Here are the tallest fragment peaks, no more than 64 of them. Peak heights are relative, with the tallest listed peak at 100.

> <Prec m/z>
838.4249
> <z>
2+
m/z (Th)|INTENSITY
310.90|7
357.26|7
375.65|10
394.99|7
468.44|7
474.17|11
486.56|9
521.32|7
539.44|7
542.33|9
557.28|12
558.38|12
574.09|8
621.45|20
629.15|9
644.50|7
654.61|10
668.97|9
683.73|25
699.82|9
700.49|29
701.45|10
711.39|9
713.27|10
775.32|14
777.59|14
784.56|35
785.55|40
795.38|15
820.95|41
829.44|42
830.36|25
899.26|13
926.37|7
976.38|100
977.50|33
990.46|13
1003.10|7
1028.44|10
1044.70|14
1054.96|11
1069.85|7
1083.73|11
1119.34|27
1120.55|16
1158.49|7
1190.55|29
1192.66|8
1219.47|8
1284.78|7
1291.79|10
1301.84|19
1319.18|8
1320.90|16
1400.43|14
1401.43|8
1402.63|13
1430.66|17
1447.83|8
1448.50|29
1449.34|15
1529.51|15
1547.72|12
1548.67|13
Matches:
  KVEEAE(+14.02)PEEFVVEK - 0.85
Formula: C75H118N16O27
Precursor mass error: +0.0 ppm
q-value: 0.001
Protein match: Chromobox protein homolog 3 (CBX3, Q13185)
Position in protein: 21-34
Observed mass: 1674.835 Da
Fragment annotation:
474.17,y4
557.28,b5
621.45,y5
700.49,b6
701.45,b6 isotope
829.44,p-H2O^2+
926.37,b8
976.38,y8
977.50,y8 isotope
1119.34,y9
1190.55,y10
1400.43,b12
1401.43,b12 isotope
1430.66,y12-H2O
1448.50,y12
1449.34,y12 isotope
1529.51,b13
1547.72,y13
1548.67,y13 isotope

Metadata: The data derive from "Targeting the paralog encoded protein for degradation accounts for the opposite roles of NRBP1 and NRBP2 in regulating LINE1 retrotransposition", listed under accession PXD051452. Organism: Homo sapiens. CHAPS lysis, anti-NRBP1/2 or IgG immunoprecipitation on Protein G Dynabeads, 4–12% Bis-Tris gel, in-gel trypsin digestion; nanoLC C18 on LTQ Orbitrap XL (TOP5) or Orbitrap Elite (TOP25), data-dependent acquisition. Sample conditions: strain: MCF-7; material: cells; extract: immunoprecipitate, in-gel trypsin digest. The proteins were cleaved with trypsin. Low-resolution MS/MS; allow 0.5 m/z on fragment masses.